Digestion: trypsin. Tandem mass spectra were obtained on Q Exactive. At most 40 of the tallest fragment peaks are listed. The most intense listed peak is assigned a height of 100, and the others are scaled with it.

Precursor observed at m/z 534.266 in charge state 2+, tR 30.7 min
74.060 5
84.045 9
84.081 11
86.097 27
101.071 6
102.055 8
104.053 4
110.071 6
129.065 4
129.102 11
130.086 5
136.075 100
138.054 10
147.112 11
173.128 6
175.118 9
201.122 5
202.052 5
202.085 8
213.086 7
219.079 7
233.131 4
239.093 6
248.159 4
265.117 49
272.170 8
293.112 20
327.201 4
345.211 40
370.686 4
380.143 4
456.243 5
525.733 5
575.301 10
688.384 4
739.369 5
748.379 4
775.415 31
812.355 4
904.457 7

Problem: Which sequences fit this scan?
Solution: YESLTEPTK, very high, 99%

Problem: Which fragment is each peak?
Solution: imm Y (136.075) | a2 (265.117) | y3 (345.211) | y7 (775.415) | imm L/I (86.097) | b2 (293.112) | y1-18 (129.102) | imm K-17 (84.081) | y1 (147.112) | y5 (575.301) | imm E-18 (84.045) | imm E (102.055) | y8 (904.457) | internal SL-28 (173.128) | y1-17 (130.086) | y4-18 (456.243) | internal SL (201.122) | imm T (74.060) | b3 (380.143) | y6 (688.384) | y3-18 (327.201) | y2 (248.159)

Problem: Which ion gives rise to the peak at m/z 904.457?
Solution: The annotation at m/z 904.457 is y8, which stands for the last 8 residues (ESLTEPTK), charge 1+.

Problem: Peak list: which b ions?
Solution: b2 and b3.